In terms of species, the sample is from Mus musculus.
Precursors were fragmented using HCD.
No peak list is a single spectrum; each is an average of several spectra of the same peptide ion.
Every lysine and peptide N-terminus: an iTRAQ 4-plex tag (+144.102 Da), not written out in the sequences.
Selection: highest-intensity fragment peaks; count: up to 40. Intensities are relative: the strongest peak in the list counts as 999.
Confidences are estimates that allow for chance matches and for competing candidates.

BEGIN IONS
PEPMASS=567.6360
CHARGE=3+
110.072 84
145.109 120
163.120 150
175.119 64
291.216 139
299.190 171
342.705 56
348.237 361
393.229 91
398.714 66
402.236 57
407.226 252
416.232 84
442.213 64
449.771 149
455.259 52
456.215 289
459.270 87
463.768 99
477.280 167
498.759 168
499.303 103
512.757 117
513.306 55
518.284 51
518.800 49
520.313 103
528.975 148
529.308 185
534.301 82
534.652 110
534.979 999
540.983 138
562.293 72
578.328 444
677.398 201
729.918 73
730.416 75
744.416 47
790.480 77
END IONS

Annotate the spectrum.
intact tag 145.109, y1 291.216, b4-H3PO4++ 299.190, b5-H3PO4++ 342.705, y2 348.237, b6-H3PO4++ 407.226, b6++ 456.215, y3-H2O 459.270, b7-H3PO4++ 463.768, y3 477.280, b7++ 512.757, b8-H3PO4++ 513.306, precursor-H3PO4+++ 534.979, b8++ 562.293, y4 578.328, y5 677.398, y6 790.480

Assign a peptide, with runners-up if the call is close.
RRAS[Phospho]SEIVTEGK
Reliability: 0.90
Runners-up: RRASS[Phospho]EIVTEGK (prob. 0.05)
Localization is not certain.